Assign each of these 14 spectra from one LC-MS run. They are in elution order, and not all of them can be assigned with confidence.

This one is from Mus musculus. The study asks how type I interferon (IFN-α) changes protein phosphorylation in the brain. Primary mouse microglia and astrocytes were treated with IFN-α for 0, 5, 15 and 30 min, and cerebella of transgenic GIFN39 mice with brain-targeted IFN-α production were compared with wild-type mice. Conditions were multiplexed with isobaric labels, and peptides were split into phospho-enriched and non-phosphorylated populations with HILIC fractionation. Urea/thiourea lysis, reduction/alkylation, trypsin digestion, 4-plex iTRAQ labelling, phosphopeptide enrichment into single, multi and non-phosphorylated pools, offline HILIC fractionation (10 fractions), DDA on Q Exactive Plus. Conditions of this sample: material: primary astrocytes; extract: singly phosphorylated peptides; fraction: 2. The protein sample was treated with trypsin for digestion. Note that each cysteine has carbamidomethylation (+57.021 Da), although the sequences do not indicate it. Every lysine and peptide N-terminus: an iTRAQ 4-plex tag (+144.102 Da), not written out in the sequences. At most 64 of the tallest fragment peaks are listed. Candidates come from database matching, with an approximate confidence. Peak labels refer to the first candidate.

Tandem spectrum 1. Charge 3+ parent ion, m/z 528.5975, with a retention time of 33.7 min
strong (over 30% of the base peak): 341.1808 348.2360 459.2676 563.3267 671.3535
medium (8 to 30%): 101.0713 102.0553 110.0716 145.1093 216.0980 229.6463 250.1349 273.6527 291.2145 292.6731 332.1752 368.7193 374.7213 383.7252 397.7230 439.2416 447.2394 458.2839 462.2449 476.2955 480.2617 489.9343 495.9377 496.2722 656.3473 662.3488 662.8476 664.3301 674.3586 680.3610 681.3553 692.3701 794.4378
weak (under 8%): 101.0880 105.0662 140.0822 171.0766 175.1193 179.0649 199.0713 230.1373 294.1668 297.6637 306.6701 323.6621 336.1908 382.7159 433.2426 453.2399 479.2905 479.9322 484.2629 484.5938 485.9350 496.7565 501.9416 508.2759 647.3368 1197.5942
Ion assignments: 291.2145 (y1+), 348.2360 (y2+), 476.2955 (y3+), 563.3267 (y4+), 692.3701 (y5+), 306.6701 (b4++), 458.2839 (y3-H2O+), 459.2676 (y3-NH3+), 230.1373 (y3-NH3++), 273.6527 (y4-NH3++), 674.3586 (y5-H2O+), 508.2759 (b3-NH3+), 297.6637 (b4-H2O++), 681.3553 (b5-H3PO4+), 341.1808 (b5-H3PO4++), 794.4378 (b6-H3PO4+), 397.7230 (b6-H3PO4++), 462.2449 (b7-H3PO4++), 495.9377 (precursor-H3PO4+++), 216.0980 (internal SQ), 101.0713 (Imm-Q), 102.0553 (Imm-E), 110.0716 (Imm-H), 145.1093 (intact tag), 496.2722 (precursor-H3PO4+++ isotope)
ID: HRSSS[Phospho]LESQGK [85%]; HRSS[Phospho]SLESQGK [10%]
Mods: phosphorylation on S5 | Theoretical neutral mass: 1582.7708 Da | Precursor mass error: -0.1 ppm | Protein's organism: Mus musculus | Stretches of unproven order: H1-S4, S5-L6

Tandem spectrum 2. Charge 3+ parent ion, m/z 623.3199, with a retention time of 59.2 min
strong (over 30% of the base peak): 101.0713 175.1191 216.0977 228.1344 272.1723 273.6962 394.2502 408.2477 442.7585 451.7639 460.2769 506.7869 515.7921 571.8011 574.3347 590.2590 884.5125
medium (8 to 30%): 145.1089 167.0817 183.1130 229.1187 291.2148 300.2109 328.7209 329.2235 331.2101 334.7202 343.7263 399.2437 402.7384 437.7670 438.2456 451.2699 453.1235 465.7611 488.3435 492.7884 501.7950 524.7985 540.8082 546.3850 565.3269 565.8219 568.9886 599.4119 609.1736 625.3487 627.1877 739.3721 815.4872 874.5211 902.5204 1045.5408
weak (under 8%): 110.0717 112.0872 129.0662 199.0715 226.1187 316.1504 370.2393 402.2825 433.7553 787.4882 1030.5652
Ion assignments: no assignments
ID: no reliable match

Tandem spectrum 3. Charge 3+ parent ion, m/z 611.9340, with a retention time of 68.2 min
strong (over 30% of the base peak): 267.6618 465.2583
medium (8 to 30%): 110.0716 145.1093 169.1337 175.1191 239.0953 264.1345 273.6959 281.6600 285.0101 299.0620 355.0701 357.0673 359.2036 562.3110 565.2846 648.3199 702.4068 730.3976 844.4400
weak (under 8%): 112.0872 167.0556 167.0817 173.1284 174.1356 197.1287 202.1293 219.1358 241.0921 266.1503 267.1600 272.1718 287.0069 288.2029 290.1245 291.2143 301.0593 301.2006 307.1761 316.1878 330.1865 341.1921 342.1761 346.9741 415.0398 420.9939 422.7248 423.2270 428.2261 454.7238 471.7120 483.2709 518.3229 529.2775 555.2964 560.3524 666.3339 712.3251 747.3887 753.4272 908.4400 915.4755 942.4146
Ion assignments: 175.1191 (y1+), 202.1293 (b1+), 330.1865 (b2+), 908.4400 (b7+), 942.4146 (y7-H3PO4+), 471.7120 (y7-H3PO4++), 730.3976 (b6-CH4SO+), 844.4400 (b7-CH4SO+), 174.1356 (a1+), 112.0872 (Imm-R-NH3), 145.1093 (intact tag)
ID: GQGFIM[Oxidation]NY[Phospho]IEVS[Phospho]R [30%]

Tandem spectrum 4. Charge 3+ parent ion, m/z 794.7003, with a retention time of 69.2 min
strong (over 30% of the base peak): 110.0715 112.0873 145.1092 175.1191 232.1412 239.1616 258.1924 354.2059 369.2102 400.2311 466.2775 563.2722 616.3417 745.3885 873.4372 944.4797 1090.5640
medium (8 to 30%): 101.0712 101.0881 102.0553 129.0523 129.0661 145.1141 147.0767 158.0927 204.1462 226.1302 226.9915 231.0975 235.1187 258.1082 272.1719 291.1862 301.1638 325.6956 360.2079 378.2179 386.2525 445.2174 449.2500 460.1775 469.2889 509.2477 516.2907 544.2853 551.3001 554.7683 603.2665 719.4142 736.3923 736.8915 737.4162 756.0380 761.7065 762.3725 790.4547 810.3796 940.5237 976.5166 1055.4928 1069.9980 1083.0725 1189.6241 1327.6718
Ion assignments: 175.1191 (y1+), 291.1862 (y4++), 378.2179 (y6++), 258.1924 (b1+), 386.2525 (b2+), 616.3417 (b4+), 745.3885 (b5+), 873.4372 (b6+), 944.4797 (b7+), 158.0927 (y1-NH3+), 226.1302 (y3-NH3++), 325.6956 (y5-H2O++), 737.4162 (y6-H2O+), 369.2102 (y6-H2O++), 563.2722 (y10-H3PO4++), 469.2889 (b3-H2O+), 761.7065 (precursor-H3PO4+++), 101.0712 (Imm-Q), 102.0553 (Imm-E), 110.0715 (Imm-H), 112.0873 (Imm-R-NH3), 145.1092 (intact tag)
ID: LQTEEQAVDS[Phospho]EGDSSLHRR selected as M+1 [90%]
Mods: phosphorylation on S10 | Theoretical neutral mass: 2380.0778 Da | Stretches of unproven order: T3-E4, V8-D13, L16-R18

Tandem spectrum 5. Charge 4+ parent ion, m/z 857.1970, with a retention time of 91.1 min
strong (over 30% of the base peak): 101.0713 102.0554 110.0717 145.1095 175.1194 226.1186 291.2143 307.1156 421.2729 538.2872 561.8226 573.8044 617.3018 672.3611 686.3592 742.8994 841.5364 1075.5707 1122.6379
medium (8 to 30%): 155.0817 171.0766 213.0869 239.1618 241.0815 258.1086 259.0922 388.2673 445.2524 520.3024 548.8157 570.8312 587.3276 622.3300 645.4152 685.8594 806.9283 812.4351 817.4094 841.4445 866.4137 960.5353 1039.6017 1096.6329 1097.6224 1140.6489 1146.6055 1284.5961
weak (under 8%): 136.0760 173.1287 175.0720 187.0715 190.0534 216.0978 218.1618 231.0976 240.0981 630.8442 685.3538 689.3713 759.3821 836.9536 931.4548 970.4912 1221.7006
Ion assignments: no assignments
ID: unknown

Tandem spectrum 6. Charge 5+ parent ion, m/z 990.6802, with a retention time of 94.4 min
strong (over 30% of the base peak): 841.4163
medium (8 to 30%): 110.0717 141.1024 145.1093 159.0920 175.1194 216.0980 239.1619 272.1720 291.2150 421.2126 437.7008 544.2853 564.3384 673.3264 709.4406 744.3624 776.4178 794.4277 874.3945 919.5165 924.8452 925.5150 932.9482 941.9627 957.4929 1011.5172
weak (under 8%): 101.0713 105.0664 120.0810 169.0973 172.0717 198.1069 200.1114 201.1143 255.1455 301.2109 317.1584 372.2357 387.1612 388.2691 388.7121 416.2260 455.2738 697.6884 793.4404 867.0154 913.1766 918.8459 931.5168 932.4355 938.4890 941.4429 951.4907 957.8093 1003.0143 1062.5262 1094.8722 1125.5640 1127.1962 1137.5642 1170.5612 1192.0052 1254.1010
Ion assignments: no assignments
ID: no confident match

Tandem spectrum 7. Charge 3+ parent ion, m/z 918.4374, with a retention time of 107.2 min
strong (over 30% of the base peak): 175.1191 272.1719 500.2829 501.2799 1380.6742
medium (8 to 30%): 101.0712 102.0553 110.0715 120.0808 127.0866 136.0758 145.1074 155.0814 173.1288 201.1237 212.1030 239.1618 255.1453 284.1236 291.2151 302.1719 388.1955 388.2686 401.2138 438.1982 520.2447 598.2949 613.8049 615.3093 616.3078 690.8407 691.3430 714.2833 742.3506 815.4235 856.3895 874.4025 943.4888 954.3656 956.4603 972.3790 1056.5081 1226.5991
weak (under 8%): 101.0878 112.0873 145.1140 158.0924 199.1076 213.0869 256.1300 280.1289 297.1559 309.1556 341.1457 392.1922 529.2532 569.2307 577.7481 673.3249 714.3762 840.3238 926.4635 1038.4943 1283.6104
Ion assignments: no assignments
ID: unassigned

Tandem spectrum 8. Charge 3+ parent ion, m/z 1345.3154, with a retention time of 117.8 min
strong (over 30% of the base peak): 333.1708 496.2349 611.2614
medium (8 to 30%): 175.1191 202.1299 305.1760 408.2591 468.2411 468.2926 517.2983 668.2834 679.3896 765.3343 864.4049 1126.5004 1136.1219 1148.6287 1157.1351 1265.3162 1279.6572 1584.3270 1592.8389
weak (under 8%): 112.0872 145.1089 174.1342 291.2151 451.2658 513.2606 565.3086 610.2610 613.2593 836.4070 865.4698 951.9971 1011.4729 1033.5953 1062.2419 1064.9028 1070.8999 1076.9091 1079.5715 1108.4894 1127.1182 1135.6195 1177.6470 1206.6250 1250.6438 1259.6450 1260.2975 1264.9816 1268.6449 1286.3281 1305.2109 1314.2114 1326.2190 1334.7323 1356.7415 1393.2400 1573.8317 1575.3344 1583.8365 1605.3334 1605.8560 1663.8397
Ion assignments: no assignments
ID: none found

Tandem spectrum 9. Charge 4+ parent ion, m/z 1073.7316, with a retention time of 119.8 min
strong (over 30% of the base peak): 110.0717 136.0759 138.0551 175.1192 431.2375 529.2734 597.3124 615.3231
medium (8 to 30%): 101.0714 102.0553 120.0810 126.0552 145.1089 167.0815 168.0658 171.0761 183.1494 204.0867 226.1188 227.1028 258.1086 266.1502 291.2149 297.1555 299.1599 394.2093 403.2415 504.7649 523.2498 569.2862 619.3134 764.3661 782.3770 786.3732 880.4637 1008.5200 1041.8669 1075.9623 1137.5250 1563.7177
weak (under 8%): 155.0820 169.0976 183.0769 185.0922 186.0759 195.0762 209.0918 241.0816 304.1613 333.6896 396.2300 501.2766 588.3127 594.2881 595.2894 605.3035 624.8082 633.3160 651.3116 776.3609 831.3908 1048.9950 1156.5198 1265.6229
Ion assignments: 175.1192 (y1+), 101.0714 (Imm-Q), 102.0553 (Imm-E), 110.0717 (Imm-H), 120.0810 (Imm-F), 136.0759 (Imm-Y), 145.1089 (intact tag)
ID: QRAAGSPHLALEFCSYPSSMSGHIDYRCCMSPGTCR selected as M+1 [25%]

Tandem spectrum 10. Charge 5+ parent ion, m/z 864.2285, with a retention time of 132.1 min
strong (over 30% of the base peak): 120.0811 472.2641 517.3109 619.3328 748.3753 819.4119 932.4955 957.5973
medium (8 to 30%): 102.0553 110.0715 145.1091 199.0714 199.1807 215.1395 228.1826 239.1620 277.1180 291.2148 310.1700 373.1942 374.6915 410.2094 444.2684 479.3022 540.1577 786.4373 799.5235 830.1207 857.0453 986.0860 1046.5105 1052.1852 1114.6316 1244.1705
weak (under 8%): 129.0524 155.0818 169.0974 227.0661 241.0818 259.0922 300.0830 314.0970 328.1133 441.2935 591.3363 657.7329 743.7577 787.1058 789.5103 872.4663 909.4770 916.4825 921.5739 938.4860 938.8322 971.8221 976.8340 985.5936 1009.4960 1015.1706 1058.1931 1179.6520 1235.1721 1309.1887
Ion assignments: no assignments
ID: no peptide assigned

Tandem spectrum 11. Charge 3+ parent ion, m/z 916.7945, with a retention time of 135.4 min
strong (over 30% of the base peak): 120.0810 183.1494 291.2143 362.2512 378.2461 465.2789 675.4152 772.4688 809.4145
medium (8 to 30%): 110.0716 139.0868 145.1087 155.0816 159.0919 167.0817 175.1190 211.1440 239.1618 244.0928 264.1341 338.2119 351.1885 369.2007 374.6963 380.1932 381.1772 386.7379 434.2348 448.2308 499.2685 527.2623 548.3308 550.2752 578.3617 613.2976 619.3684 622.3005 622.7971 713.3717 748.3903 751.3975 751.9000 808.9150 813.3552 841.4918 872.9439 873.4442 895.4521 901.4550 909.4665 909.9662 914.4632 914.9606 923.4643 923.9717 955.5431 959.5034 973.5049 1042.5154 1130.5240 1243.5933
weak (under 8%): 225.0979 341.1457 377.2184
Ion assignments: no assignments
ID: none found

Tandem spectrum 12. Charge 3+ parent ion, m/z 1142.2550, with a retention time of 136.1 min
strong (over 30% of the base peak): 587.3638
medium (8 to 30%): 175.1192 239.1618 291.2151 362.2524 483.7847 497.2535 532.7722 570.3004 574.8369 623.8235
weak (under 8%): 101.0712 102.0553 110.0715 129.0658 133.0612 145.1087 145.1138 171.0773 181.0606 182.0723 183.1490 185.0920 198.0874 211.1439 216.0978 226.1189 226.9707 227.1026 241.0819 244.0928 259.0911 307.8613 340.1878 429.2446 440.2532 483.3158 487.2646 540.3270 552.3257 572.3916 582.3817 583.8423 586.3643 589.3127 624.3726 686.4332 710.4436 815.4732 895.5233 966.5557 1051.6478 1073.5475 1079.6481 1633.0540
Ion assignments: no assignments
ID: none found

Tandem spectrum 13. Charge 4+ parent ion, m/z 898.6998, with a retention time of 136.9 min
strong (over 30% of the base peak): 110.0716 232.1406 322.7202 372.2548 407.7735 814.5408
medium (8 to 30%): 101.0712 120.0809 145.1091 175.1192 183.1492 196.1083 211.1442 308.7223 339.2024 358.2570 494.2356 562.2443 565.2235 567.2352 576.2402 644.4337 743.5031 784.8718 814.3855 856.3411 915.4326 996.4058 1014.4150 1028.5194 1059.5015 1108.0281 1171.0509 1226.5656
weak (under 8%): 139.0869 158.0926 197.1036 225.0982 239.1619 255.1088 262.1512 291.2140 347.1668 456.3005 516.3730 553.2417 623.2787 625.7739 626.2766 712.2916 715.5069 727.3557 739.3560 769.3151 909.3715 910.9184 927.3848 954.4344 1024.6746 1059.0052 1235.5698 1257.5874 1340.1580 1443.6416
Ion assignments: no assignments
ID: no peptide assigned

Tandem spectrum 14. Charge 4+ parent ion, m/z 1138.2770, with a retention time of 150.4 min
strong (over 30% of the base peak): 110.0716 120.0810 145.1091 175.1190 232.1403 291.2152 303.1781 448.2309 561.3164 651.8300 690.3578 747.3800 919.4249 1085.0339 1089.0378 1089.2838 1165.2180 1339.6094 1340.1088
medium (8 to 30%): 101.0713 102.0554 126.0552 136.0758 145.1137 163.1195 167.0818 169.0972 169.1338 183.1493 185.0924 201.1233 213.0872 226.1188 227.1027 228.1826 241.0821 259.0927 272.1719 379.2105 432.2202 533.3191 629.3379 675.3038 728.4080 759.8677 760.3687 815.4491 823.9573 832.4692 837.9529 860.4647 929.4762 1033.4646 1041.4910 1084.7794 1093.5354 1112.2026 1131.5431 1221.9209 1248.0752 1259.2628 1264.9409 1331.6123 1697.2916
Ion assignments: no assignments
ID: none found